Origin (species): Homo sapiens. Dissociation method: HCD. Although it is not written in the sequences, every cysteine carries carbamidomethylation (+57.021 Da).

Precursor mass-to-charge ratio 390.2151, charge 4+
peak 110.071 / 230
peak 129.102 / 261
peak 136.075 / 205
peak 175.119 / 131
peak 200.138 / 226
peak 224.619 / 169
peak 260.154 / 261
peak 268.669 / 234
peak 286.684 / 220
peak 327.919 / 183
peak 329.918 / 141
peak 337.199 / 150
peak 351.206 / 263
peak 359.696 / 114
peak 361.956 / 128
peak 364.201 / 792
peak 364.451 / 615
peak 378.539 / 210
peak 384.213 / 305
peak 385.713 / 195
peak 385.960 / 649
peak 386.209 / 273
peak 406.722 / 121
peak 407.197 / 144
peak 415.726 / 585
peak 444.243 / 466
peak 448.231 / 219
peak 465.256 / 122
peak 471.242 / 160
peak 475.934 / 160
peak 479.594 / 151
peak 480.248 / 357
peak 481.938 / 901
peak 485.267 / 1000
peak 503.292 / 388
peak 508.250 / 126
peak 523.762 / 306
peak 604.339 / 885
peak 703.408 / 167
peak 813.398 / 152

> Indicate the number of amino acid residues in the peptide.
The peptide has 13 residues.

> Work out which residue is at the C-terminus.
Arginine, symbol R.

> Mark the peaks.
y1: 175.12
y5^2: 286.68
y6^2: 351.21
y7^2: 415.73
y8^2: 480.25
y9^2: 523.76
y11^3: 444.24
y12^3: 481.94
y7-H2O^2: 406.72
y8-H2O^2: 471.24
a2: 200.14
p-H2O^4: 385.71
p-NH3^4: 385.96
p-NH3^4 M+1: 386.21

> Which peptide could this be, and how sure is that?
1. NLRKSEEEVAARR (99%)

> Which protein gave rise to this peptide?
Lactotransferrin (LTF, P02788), residues 349 to 361.

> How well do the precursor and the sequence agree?
Expected m/z 390.2169; deviation -4.5 ppm.

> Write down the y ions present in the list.
y1, y5, y6, y7, y8, y9, y11 and y12.

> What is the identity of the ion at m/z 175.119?
Peak m/z 175.119 -> y1: the last residue (R), charge 1+.